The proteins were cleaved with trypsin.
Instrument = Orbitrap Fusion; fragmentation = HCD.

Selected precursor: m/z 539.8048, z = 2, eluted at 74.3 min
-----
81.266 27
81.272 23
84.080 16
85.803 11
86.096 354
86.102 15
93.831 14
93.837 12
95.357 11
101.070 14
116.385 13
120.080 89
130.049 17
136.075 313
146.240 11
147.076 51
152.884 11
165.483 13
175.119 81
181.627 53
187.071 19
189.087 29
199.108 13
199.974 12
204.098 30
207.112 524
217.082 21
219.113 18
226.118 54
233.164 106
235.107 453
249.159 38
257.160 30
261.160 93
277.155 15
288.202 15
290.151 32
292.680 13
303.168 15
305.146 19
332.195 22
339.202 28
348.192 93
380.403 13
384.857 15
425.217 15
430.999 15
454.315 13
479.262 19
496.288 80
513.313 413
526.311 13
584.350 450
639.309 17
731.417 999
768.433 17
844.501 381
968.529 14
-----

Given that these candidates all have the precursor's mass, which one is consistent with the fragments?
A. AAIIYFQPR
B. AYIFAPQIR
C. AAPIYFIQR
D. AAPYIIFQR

Choice B, AYIFAPQIR.

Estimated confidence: 0.99
Matched peaks: 731.417: y6; 207.112: a2; 235.107: b2; 584.350: y5; 513.313: y4; 844.501: y7; 86.096: immonium L/I; 136.075: immonium Y; 233.164: IF-CO internal; 261.160: IF internal; 348.192: b3; 120.080: immonium F; 175.119: y1; 496.288: y4-NH3; 226.118: PQ internal; 249.159: YI-CO internal; 257.160: y4++; 339.202: PQI internal; 332.195: IFA internal; 219.113: FA internal; 288.202: y2; 277.155: YI internal; 101.070: immonium Q; 292.680: y5++